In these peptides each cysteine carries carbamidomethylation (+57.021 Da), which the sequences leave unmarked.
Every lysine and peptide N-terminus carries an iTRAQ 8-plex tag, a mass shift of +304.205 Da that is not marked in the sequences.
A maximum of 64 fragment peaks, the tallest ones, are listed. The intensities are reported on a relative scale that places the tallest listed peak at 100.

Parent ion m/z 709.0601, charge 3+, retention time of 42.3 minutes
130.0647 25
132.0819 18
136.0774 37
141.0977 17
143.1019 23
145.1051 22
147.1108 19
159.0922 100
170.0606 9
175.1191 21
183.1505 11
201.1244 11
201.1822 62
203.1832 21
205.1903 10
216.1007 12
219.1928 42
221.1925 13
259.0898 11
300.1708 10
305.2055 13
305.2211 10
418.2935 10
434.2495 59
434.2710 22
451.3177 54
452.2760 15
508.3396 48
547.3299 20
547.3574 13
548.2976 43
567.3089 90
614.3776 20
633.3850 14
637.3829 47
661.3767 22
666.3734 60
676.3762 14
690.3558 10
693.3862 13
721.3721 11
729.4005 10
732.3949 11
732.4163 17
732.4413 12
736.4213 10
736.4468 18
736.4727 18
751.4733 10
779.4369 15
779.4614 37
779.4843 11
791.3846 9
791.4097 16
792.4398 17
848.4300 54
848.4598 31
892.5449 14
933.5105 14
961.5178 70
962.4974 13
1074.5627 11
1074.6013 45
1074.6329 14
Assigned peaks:
mz,ion
159.0922,imm W
434.2495,b1
451.3177,y1
508.3396,y2
547.3299,b2
637.3829,y3
676.3762,b3
736.4468,y4
791.4097,b4
848.4300,b5
848.4598,y5-NH3
961.5178,b6
1074.6013,b7
Possible identities:
1. EIEN[+0.9840]GILWEVEGK [99%]
Modifications: deamidation on N4
Theoretical neutral mass: 2124.1564 Da
Error: +1.0 ppm
Explained intensity: 36%
Bonds covered: 11 of 12
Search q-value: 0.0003
Neutral mass: 2124.158 Da

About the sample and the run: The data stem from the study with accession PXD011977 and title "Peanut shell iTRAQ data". The sample was prepared from Arachis hypogaea. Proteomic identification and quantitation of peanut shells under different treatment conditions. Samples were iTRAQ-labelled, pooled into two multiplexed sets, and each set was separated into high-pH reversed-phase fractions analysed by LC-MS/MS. The sample: run type: fraction series; material: shell; extract: high-pH reversed-phase peptide fraction; itraq channels: mixed treatment conditions. Digestion protease: trypsin. Mass spectrometer used: TripleTOF 5600.